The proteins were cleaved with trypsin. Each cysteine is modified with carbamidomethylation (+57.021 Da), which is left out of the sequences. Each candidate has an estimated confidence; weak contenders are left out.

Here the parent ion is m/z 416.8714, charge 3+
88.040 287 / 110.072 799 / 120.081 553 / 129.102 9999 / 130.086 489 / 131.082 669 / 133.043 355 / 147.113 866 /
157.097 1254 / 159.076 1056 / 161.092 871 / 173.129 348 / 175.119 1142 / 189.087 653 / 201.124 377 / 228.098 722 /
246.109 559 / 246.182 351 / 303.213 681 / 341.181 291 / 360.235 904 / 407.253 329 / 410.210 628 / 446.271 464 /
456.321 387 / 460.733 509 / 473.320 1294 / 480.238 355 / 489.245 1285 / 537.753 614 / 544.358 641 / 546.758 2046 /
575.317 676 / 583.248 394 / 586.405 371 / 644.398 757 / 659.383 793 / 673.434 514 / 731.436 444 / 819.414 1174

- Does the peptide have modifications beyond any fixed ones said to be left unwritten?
  Negative.

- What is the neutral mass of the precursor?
  Neutral mass = 3 × (m/z − 1.00728) = 1247.592 Da.

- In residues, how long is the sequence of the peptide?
  It has 11 residues.

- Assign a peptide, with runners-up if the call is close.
  1) GVDGTCDQIRK	99%

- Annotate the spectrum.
  129.102 is a2+ | 546.758 is y9++ | 489.245 is y8++ | 157.097 is b2+ | 819.414 is y6+ | 159.076 is int GT | 147.113 is y1+ | 659.383 is y5+ | 303.213 is y2+ | 131.082 is int GT-CO | 544.358 is y4+ | 410.210 is y6++ | 537.753 is y9-H2O++ | 460.733 is y7++ | 130.086 is y1-NH3+ | 133.043 is immonium C(cam) | 480.238 is y8-H2O++ | 88.040 is immonium D

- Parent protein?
  Cysteine proteinase RD21A (RD21A, P43297), residues 228 to 238 (not unique: other genes encoding it, 2).

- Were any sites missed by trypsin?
  1, located after R10.

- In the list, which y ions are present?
  y1, y2, y4, y5, y6, y7, y8 and y9.

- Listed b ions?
  b2.